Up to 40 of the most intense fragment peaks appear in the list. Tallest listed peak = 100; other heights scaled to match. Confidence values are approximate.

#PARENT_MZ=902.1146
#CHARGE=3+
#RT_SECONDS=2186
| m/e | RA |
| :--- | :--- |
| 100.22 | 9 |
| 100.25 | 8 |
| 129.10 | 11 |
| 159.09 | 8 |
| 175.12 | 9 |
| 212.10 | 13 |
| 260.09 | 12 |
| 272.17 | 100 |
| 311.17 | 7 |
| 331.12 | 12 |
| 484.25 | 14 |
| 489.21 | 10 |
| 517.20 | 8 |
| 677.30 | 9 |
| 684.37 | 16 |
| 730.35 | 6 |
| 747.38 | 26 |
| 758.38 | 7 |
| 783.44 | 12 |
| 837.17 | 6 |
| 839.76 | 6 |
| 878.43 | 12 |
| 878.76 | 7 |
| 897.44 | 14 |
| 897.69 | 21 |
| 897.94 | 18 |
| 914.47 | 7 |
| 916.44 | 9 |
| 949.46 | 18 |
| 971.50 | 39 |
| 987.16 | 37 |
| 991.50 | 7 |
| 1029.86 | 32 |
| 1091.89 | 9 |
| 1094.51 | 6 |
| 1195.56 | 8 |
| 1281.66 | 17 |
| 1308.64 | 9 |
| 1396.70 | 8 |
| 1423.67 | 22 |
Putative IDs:
#1 KAQAANYPFCTIDPNVGMVTVPDPR (prob. 99%)
Modified residues: none
Monoisotopic mass: 2703.3149 Da
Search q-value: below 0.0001
Protein's organism: Akkermansia muciniphila
Observed mass: 2703.322 Da
Peak annotations: 175.12 y1, 212.10 int. PN, 272.17 y2, 311.17 b3-NH3, 484.25 y4, 677.30 int. PFCTID, 684.37 y6, 730.35 b7-NH3, 747.38 b7, 783.44 y7, 914.47 y8, 971.50 y9, 991.50 b9, 1094.51 b10, 1195.56 b11, 1281.66 y12, 1308.64 b12, 1396.70 y13, 1423.67 b13

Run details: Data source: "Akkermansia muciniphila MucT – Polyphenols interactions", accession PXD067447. The biological source of the sample is Akkermansia muciniphila ATCC BAA-835. Conditions of this sample: strain: MucT (ATCC BAA-835); material: cells; medium: basal medium; treatment: vehicle control; time: 21 h. Proteins were proteolysed with trypsin. The instrument was Orbitrap Exploris 480, and the fragmentation method was HCD.